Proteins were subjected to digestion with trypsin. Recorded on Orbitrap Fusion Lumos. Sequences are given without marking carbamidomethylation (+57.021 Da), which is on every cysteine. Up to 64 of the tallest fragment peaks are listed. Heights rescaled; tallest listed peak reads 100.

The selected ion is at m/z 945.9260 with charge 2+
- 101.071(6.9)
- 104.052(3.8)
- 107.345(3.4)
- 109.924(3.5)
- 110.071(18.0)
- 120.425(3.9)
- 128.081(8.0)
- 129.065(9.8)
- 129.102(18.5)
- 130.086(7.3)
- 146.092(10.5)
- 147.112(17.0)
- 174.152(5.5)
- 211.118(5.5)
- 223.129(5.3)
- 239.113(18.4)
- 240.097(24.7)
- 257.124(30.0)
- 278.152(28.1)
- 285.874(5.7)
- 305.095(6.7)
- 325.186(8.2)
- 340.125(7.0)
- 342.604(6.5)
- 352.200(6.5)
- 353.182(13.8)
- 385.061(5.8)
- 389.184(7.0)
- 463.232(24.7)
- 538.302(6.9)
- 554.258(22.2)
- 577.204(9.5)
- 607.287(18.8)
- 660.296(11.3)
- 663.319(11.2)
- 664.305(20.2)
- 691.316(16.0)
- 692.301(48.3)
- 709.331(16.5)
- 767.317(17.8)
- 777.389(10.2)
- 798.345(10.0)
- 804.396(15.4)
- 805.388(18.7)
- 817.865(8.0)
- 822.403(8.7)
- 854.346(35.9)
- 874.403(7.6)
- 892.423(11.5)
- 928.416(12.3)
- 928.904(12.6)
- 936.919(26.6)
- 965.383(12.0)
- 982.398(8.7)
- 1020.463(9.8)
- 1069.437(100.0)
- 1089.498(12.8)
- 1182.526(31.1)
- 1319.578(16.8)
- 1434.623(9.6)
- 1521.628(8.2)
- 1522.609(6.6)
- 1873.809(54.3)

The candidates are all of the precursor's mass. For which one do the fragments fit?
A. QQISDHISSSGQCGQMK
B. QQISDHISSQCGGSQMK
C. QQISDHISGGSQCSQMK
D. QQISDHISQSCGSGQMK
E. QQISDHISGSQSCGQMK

D.

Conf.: confident
Annotation:
101.07 → a1
104.05 → immonium M
110.07 → immonium H
129.10 → y1-H2O
130.09 → y1-NH3
147.11 → y1
239.11 → b2-H2O
240.10 → b2-NH3
257.12 → b2
278.15 → y2
340.13 → internal SDH
352.20 → b3-H2O
353.18 → b3-NH3
389.18 → y3-NH3
463.23 → y4
554.26 → b5-H2O
607.29 → y6
660.30 → y12^2+
691.32 → b6-H2O
692.30 → b6-NH3
709.33 → b6
767.32 → y7
798.35 → b15-H2O^2+
804.40 → b7-H2O
805.39 → b7-NH3
817.87 → y15^2+
822.40 → b7
854.35 → y8
892.42 → b8-NH3
936.92 → p-H2O^2+
965.38 → y9-NH3
982.40 → y9
1020.46 → b9-NH3
1069.44 → y10
1182.53 → y11
1319.58 → y12
1434.62 → y13
1521.63 → y14